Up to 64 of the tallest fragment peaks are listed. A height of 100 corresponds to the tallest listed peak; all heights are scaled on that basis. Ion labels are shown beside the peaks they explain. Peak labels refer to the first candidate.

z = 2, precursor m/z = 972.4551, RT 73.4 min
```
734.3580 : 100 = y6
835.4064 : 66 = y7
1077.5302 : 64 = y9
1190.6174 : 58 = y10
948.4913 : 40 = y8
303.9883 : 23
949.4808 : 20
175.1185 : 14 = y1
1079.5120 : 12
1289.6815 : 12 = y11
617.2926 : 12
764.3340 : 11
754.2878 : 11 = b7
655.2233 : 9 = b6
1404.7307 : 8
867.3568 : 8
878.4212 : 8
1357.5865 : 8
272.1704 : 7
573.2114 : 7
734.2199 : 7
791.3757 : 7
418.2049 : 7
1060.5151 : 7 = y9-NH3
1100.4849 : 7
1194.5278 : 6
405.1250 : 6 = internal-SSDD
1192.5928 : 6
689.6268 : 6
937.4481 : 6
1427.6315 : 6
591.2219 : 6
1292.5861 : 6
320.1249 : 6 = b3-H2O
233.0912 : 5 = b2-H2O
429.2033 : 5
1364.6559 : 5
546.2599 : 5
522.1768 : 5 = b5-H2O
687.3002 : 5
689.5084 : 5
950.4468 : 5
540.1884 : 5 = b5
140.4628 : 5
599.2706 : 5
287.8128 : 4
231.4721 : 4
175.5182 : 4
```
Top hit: YSSSDDVIELTPSNFNR
Conf.: 99%
Runners-up: none
Elemental formula: C83H126N22O32 | Precursor error: +2.5 ppm | Intensity explained: 62% | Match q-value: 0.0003 | Source protein: Protein disulfide-isomerase A6 (PDIA6, A6QNL5) | Protein positions: 34-50 | Species: Bos taurus

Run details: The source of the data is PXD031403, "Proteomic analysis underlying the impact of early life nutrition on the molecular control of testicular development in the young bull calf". The sample was obtained from Bos taurus. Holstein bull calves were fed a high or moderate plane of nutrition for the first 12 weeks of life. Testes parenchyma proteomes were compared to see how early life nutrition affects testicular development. The proteins had been digested by trypsin. Instrument: Q Exactive, HCD.